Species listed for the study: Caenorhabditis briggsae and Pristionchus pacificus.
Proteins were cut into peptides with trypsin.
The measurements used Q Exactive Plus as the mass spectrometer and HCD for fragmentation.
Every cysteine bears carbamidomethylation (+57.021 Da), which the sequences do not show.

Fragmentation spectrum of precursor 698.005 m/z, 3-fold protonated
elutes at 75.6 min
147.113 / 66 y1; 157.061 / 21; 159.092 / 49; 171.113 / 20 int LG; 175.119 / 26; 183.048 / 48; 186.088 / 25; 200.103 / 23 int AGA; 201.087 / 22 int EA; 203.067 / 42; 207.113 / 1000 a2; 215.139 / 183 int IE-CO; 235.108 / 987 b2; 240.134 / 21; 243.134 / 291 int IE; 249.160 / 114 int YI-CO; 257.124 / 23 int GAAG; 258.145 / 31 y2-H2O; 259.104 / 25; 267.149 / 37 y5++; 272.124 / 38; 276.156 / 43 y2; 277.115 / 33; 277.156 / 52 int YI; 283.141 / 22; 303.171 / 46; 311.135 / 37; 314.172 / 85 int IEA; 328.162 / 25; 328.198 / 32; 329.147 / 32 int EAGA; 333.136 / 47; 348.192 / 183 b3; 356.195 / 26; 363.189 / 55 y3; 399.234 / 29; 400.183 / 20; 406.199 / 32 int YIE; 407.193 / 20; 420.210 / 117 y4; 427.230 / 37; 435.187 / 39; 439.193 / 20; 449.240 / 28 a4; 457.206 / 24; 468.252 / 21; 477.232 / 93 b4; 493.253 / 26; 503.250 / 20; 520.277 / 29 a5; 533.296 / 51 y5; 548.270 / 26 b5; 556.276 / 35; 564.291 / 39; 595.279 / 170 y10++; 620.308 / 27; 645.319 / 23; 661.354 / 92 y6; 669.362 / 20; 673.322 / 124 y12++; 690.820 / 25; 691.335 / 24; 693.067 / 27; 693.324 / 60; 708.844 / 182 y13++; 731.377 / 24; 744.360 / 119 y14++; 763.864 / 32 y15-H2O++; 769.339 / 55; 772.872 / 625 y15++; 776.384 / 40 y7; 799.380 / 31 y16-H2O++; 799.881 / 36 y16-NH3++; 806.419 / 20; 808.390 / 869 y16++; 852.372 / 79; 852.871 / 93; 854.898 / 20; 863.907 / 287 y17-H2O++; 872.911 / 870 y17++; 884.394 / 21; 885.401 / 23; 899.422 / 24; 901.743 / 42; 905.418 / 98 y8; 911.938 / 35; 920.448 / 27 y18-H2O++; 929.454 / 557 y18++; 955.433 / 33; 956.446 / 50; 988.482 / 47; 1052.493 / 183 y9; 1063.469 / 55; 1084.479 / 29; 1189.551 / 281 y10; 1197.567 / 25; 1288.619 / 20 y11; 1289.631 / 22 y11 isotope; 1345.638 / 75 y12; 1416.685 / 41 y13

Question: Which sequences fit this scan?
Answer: AYIEAGAAGVHFEDQLGSEK
ID confidence: confident

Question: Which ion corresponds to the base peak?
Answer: The peak at m/z 207.113 belongs to a2, i.e. the first 2 residues (AY), charge 1+, minus CO.